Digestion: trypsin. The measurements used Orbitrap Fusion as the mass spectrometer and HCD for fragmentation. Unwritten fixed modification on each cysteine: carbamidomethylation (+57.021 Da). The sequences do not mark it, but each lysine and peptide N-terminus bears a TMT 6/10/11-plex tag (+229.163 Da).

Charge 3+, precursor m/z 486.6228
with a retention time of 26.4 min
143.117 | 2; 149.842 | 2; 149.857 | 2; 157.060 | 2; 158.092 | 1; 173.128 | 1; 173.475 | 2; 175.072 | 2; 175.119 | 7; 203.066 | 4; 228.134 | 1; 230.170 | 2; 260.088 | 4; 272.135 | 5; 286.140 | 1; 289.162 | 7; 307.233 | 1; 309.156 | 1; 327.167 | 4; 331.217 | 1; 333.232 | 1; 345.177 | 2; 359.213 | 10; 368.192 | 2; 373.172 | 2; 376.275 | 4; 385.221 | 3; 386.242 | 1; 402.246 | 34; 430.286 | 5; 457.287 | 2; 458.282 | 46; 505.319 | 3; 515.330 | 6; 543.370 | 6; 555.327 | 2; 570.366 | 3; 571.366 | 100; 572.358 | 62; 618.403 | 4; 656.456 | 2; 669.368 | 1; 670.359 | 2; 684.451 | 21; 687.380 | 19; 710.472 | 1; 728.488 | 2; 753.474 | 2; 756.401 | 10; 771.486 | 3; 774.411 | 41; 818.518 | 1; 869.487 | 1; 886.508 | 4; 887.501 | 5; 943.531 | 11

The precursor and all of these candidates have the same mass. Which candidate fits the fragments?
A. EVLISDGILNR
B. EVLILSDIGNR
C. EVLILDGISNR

EVLISDGILNR, labeled A.

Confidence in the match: 0.99
Labelled peaks:
571.366: b3
458.282: b2
774.411: y7
402.246: y3
684.451: b4
687.380: y6
943.531: b7
359.213: b1
756.401: y7-H2O
175.119: y1
289.162: y2
515.330: y4
543.370: a3
430.286: a2
887.501: y8
272.135: y2-NH3
260.088: SDG internal
886.508: b6
203.066: SD internal
771.486: b5
385.221: y3-NH3
175.072: SD-CO internal
230.170: whole tag
656.456: a4
753.474: b5-H2O
373.172: ISDG internal
670.359: y6-NH3
555.327: y5-NH3
869.487: y8-H2O
158.092: y1-NH3
669.368: y6-H2O
331.217: a1
286.140: DGI internal
228.134: LN internal